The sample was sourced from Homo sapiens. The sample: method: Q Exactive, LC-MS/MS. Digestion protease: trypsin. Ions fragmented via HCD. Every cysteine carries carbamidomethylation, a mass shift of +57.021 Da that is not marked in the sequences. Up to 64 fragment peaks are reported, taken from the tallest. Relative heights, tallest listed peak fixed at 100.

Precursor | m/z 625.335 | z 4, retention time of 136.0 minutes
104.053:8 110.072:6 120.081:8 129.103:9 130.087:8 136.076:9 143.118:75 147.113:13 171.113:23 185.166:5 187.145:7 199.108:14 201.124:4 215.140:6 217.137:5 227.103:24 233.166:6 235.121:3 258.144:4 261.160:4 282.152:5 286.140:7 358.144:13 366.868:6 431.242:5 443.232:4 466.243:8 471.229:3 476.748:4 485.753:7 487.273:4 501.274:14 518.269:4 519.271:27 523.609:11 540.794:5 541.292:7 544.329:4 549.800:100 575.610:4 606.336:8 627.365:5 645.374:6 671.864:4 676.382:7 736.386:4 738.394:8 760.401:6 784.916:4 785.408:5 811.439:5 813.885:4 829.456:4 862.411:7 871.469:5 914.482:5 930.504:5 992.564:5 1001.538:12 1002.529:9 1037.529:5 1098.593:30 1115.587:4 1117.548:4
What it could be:
1. GIDPPHVLTPEMIPPSDRASLQK, high
Modified residues: none | Molecular formula: C110H180N30O34S | Theoretical neutral mass: 2497.2999 Da | Bonds covered: 10 of 22 | Taxon: Homo sapiens
Matched peaks: 104.05 (Imm-M), 110.07 (Imm-H), 129.10 (y1-H2O), 130.09 (y1-NH3), 143.12 (a2), 147.11 (y1), 171.11 (b2), 187.15 (LT-CO internal), 199.11 (TP internal), 201.12 (SL internal), 215.14 (LT internal), 227.10 (PE internal), 235.12 (PH internal), 258.14 (a3), 286.14 (b3), 358.14 (PEM internal), 366.87 (y10^3), 431.24 (PPHV internal), 471.23 (PEMI internal), 501.27 (y9^2), 523.61 (y14^3), 540.79 (y10-H2O^2), 541.29 (y10-NH3^2), 544.33 (PPHVL internal), 549.80 (y10^2), 606.34 (y11^2), 645.37 (PPHVLT internal), 671.86 (y12^2), 736.39 (y13^2), 738.39 (y20^3), 784.92 (y14^2), 811.44 (b8-H2O), 829.46 (b8), 930.50 (b9), 1001.54 (y9), 1098.59 (y10)